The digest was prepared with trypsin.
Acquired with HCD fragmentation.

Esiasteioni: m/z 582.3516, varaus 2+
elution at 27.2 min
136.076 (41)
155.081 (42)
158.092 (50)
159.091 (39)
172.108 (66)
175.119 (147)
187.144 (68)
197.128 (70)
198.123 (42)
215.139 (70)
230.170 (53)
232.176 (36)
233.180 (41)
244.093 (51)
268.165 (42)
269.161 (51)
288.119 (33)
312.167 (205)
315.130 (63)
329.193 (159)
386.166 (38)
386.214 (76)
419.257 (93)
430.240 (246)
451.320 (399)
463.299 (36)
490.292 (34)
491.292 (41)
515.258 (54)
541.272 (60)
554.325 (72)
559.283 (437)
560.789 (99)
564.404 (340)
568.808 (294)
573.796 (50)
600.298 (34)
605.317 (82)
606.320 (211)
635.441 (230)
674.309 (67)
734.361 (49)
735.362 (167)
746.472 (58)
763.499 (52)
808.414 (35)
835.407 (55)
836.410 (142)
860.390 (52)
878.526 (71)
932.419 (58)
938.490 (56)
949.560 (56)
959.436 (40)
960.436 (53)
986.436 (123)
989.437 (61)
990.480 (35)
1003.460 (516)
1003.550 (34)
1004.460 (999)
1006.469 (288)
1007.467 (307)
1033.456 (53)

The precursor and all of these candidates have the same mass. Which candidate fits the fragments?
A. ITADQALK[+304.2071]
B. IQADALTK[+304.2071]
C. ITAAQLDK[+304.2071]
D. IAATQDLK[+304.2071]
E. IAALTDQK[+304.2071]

A = ITADQALK[+304.2071]. The counts of b and y ions that match are 8 for A, 1 for B, 4 for C, 4 for D and 2 for E.

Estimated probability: 99%
Fragment ions:
* 451.320 = y1+ +K[+304.2071]
* 564.404 = y2+ +L
* 635.441 = y3+ +A
* 763.499 = y4+ +Q
* 878.526 = y5+ +D
* 949.560 = y6+ +A
* 215.139 = b2+ +IT
* 600.298 = b6+
* 746.472 = y4-NH3+
* 197.128 = b2-H2O+
* 268.165 = b3-H2O+
* 187.144 = a2+